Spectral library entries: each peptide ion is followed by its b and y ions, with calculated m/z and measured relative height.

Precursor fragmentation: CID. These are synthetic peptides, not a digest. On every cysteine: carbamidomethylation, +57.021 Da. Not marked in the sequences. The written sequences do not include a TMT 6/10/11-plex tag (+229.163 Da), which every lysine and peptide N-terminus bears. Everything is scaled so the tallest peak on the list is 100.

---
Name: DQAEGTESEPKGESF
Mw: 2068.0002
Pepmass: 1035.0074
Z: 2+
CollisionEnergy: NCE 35
masses: [345.197, 473.256, 544.293, 673.335, 730.357, 796.440, 815.920, 831.405, 844.431, 893.493, 908.952, 952.468, 960.447, 1022.536, 1047.479, 1109.568, 1176.522, 1238.610, 1273.575, 1339.658, 1396.679, 1525.722, 1596.759, 1724.818]
heights: [12.0, 12.0, 12.0, 33.0, 8.0, 4.0, 36.0, 11.0, 12.0, 100.0, 62.0, 23.0, 28.0, 4.0, 9.0, 26.0, 56.0, 8.0, 2.0, 7.0, 29.0, 9.0, 7.0, 5.0]
ann: ["b_1+", "b_2+", "b_3+", "b_4+", "b_5+", "y_5+", "b_11++", "b_6+", "b_12++", "y_6+", "b_13++", "b_14++", "b_7+", "y_7+", "b_8+", "y_8+", "b_9+", "y_9+", "b_10+", "y_10+", "y_11+", "y_12+", "y_13+", "y_14+"]

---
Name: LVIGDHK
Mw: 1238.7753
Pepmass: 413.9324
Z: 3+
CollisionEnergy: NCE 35
masses: [188.642, 257.171, 314.684, 343.254, 376.276, 399.737, 432.761, 442.323, 449.271, 513.335, 555.407, 612.428, 628.362, 685.383, 727.455]
heights: [3.0, 89.0, 42.0, 27.0, 100.0, 14.0, 78.0, 46.0, 4.0, 11.0, 23.0, 38.0, 4.0, 5.0, 32.0]
ann: ["y_1++", "y_2++", "y_3++", "b_1+", "y_1+", "y_5++", "b_6++", "b_2+", "y_6++", "y_2+", "b_3+", "b_4+", "y_3+", "y_4+", "b_5+"]

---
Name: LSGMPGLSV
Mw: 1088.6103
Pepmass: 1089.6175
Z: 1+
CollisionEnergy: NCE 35
masses: [343.254, 430.286, 472.277, 487.308, 603.317, 618.348, 715.401, 747.371, 772.422, 885.507, 972.539]
heights: [6.0, 15.0, 10.0, 41.0, 1.0, 100.0, 3.0, 2.0, 22.0, 55.0, 33.0]
ann: ["b_1+", "b_2+", "y_5+", "b_3+", "y_6+", "b_4+", "b_5+", "y_8+", "b_6+", "b_7+", "b_8+"]

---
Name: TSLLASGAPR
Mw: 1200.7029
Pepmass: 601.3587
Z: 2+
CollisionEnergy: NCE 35
masses: [175.119, 272.172, 331.218, 343.209, 392.737, 400.230, 418.250, 436.253, 487.262, 531.334, 558.299, 644.418, 671.383, 715.455, 784.468, 802.487, 859.509, 871.500, 930.546, 1027.599]
heights: [6.0, 14.0, 23.0, 10.0, 8.0, 18.0, 22.0, 1.0, 29.0, 36.0, 47.0, 46.0, 51.0, 34.0, 23.0, 16.0, 30.0, 63.0, 100.0, 13.0]
ann: ["y_1+", "y_2+", "b_1+", "y_3+", "y_8++", "y_4+", "b_2+", "y_9++", "y_5+", "b_3+", "y_6+", "b_4+", "y_7+", "b_5+", "y_8+", "b_6+", "b_7+", "y_9+", "b_8+", "b_9+"]

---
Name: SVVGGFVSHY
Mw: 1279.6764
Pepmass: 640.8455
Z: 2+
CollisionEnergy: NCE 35
masses: [317.202, 319.140, 406.172, 416.271, 482.748, 505.241, 515.339, 550.309, 572.361, 629.382, 652.309, 709.330, 766.352, 776.450, 865.420, 875.519, 962.551, 964.489]
heights: [4.0, 28.0, 23.0, 8.0, 2.0, 7.0, 13.0, 100.0, 5.0, 13.0, 1.0, 1.0, 7.0, 32.0, 4.0, 64.0, 85.0, 15.0]
ann: ["b_1+", "y_2+", "y_3+", "b_2+", "y_9++", "y_4+", "b_3+", "b_9++", "b_4+", "b_5+", "y_5+", "y_6+", "y_7+", "b_6+", "y_8+", "b_7+", "b_8+", "y_9+"]

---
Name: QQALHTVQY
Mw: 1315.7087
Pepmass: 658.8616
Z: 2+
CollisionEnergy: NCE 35
masses: [310.140, 404.237, 409.208, 454.761, 486.287, 504.295, 510.256, 557.324, 568.325, 647.315, 670.409, 760.399, 807.467, 908.515, 1007.584]
heights: [9.0, 11.0, 2.0, 32.0, 4.0, 28.0, 3.0, 7.0, 100.0, 7.0, 20.0, 2.0, 19.0, 13.0, 30.0]
ann: ["y_2+", "b_5++", "y_3+", "b_6++", "b_2+", "b_7++", "y_4+", "b_3+", "b_8++", "y_5+", "b_4+", "y_6+", "b_5+", "b_6+", "b_7+"]

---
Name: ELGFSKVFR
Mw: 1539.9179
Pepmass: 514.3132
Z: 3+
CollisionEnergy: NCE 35
masses: [175.119, 322.187, 359.213, 389.760, 421.256, 433.276, 472.297, 506.811, 529.318, 535.321, 560.842, 591.863, 610.376, 676.387, 683.910, 763.419, 865.546, 1069.636]
heights: [14.0, 2.0, 15.0, 3.0, 3.0, 2.0, 7.0, 2.0, 12.0, 9.0, 44.0, 39.0, 98.0, 7.0, 100.0, 1.0, 2.0, 1.0]
ann: ["y_1+", "y_2+", "b_1+", "y_4++", "y_3+", "y_5++", "b_2+", "y_6++", "b_3+", "y_7++", "b_6++", "y_8++", "b_7++", "b_4+", "b_8++", "b_5+", "y_5+", "y_7+"]

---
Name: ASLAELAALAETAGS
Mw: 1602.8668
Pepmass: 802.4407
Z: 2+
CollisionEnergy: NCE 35
masses: [464.199, 535.236, 648.320, 701.403, 719.357, 814.487, 885.524, 956.561, 1069.646, 1140.683, 1269.725]
heights: [16.7, 100.0, 16.7, 16.7, 16.7, 8.3, 25.0, 41.7, 75.0, 50.0, 25.0]
ann: ["y_5+", "y_6+", "y_7+", "b_5+", "y_8+", "b_6+", "b_7+", "b_8+", "b_9+", "b_10+", "b_11+"]

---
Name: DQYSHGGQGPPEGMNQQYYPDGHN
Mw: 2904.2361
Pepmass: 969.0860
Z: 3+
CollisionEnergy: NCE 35
masses: [327.141, 345.197, 430.709, 442.168, 473.256, 487.730, 539.221, 551.759, 580.270, 628.797, 636.319, 677.323, 702.284, 723.351, 741.844, 770.355, 835.875, 860.410, 865.348, 873.862, 892.897, 902.373, 917.431, 956.926, 974.453, 993.406, 994.913, 1020.955, 1023.424, 1091.953, 1102.511, 1121.465, 1135.469, 1159.533, 1184.019, 1217.001, 1232.545, 1235.508, 1281.030, 1290.058, 1318.569, 1366.548, 1423.570, 1482.681, 1649.665, 1670.743, 1746.718, 1803.739]
heights: [4.0, 5.0, 1.0, 2.0, 2.0, 2.0, 27.0, 8.0, 13.0, 6.0, 4.0, 1.0, 16.0, 6.0, 18.0, 11.0, 11.0, 14.0, 13.0, 18.0, 13.0, 11.0, 5.0, 12.0, 2.0, 1.0, 2.0, 29.0, 4.0, 1.0, 70.0, 2.0, 3.0, 17.0, 100.0, 1.0, 3.0, 5.0, 4.0, 23.0, 4.0, 3.0, 6.0, 2.0, 3.0, 1.0, 1.0, 2.0]
ann: ["y_3+", "b_1+", "b_5++", "y_4+", "b_2+", "b_7++", "y_5+", "b_8++", "b_9++", "b_10++", "b_3+", "b_11++", "y_6+", "b_4+", "b_12++", "b_13++", "b_14++", "b_5+", "y_7+", "y_15++", "b_15++", "y_16++", "b_6+", "b_16++", "b_7+", "y_8+", "y_18++", "b_17++", "y_19++", "y_20++", "b_8+", "y_9+", "y_21++", "b_9+", "b_19++", "y_22++", "b_20++", "y_10+", "y_23++", "b_21++", "b_22++", "y_11+", "y_12+", "b_12+", "y_14+", "b_14+", "y_15+", "y_16+"]

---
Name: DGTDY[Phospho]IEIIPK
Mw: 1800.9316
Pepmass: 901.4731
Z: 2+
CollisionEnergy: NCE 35
masses: [345.197, 376.276, 402.219, 473.328, 503.266, 586.413, 618.293, 699.497, 700.867, 729.378, 828.539, 861.323, 941.623, 974.407, 1103.450, 1184.653, 1216.534, 1299.680, 1329.618, 1457.749]
heights: [15.0, 18.0, 7.0, 100.0, 2.0, 18.0, 17.0, 6.0, 4.0, 1.0, 7.0, 73.0, 1.0, 4.0, 10.0, 9.0, 25.0, 1.0, 54.0, 4.0]
ann: ["b_1+", "y_1+", "b_2+", "y_2+", "b_3+", "y_3+", "b_4+", "y_4+", "y_9++", "y_10++", "y_5+", "b_5+", "y_6+", "b_6+", "b_7+", "y_7+", "b_8+", "y_8+", "b_9+", "y_10+"]

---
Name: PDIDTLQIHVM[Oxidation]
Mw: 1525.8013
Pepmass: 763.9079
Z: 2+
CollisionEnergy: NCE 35
masses: [265.122, 402.181, 442.250, 515.265, 555.334, 631.851, 643.323, 670.361, 681.385, 756.407, 771.409, 857.455, 884.493, 972.482, 1012.551, 1085.566, 1125.635, 1262.694]
heights: [3.0, 11.0, 13.0, 10.0, 6.0, 100.0, 2.0, 20.0, 68.0, 1.0, 5.0, 9.0, 7.0, 4.0, 29.0, 6.0, 50.0, 5.0]
ann: ["y_2+", "y_3+", "b_2+", "y_4+", "b_3+", "b_9++", "y_5+", "b_4+", "b_10++", "y_6+", "b_5+", "y_7+", "b_6+", "y_8+", "b_7+", "y_9+", "b_8+", "b_9+"]